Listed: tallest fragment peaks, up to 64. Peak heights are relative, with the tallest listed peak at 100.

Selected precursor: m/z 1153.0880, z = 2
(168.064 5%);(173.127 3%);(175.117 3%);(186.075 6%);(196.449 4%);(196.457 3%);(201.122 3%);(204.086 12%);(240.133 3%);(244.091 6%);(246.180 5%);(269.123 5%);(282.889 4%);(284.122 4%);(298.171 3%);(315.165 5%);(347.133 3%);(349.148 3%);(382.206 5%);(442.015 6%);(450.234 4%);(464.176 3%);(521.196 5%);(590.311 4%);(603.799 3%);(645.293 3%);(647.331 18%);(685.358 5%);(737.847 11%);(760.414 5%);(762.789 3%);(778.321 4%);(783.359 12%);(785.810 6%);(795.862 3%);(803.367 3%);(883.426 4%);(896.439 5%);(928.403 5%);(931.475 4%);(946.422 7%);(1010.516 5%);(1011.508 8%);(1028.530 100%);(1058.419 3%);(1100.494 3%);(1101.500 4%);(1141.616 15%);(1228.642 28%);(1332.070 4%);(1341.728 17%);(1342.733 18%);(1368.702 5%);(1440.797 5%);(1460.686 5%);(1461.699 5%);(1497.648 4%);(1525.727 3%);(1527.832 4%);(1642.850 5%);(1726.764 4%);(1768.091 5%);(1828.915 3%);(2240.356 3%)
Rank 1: GSLGYGQDSVLSLPGNIGTQDVK (near certain, 99%)
Modified residues: none
Molecular formula: C99H161N27O36
Monoisotopic mass: 2304.1598 Da
Matched intensity: 63%
Backbone bonds with an ion: 13 of 22
From protein: Acylamino-acid-releasing enzyme (apeh, A0A671UZN5)
Organism: Sparus aurata
Precursor neutral mass: 2304.161 Da
Stretches of unproven order: G1-G4, Y5-Q7, G15-N16, T19-D21, V22-K23
Fragment matches: 1028.530 (y10), 1228.642 (y12), 647.331 (y6), 1342.733 (y13 iso1), 1341.728 (y13), 1141.616 (y11), 1011.508 (y10-NH3), 946.422 (b10-H2O), 244.091 (internal QD), 246.180 (y2), 1642.850 (y16), 382.206 (internal LPGN), 315.165 (b4), 1010.516 (y10-H2O), 760.414 (y7), 269.123 (internal PGN), 1440.797 (y14), 1527.832 (y15), 931.475 (y9), 590.311 (y5), 778.321 (b8), 201.122 (internal SL), 349.148 (internal YGQ), 240.133 (b3-H2O), 464.176 (internal YGQD), 173.127 (internal SL-CO), 645.293 (b7-H2O)

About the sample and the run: The sample material stems from Sparus aurata. The sample: material: skin mucus; treatment: hypoxia. Digested with trypsin. Data were collected on Q Exactive.